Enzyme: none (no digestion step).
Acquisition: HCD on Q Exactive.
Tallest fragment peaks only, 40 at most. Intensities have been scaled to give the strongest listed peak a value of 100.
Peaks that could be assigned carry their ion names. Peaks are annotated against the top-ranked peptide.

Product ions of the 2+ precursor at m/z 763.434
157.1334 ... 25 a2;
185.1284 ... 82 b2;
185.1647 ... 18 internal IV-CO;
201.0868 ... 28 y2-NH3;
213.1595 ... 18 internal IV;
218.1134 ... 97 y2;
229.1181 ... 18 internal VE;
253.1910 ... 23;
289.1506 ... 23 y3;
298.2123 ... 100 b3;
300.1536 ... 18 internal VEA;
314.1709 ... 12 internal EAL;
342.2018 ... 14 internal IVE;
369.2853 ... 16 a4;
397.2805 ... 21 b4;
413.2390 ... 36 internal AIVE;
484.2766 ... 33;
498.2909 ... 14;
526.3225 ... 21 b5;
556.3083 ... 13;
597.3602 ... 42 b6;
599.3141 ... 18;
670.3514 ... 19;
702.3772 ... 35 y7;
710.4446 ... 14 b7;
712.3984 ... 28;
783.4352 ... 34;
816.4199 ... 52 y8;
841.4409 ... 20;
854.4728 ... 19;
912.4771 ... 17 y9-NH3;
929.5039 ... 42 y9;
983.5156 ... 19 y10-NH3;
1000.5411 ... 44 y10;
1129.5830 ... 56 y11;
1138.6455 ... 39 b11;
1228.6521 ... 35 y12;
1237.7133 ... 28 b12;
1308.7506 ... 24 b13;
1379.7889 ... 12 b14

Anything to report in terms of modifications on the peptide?
The answer is no.

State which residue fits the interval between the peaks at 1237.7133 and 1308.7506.
gap=71.0373; residue=alanine (A); residue mass=71.0371

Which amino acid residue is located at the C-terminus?
It is glutamine (Q).

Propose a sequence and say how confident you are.
1. LAIVEALNGKEVAAQ: high

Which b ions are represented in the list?
b2, b3, b4, b5, b6, b7, b11, b12, b13 and b14.

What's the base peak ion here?
m/z 298.2123 is due to b3, that is, the first 3 residues (LAI), charge 1+.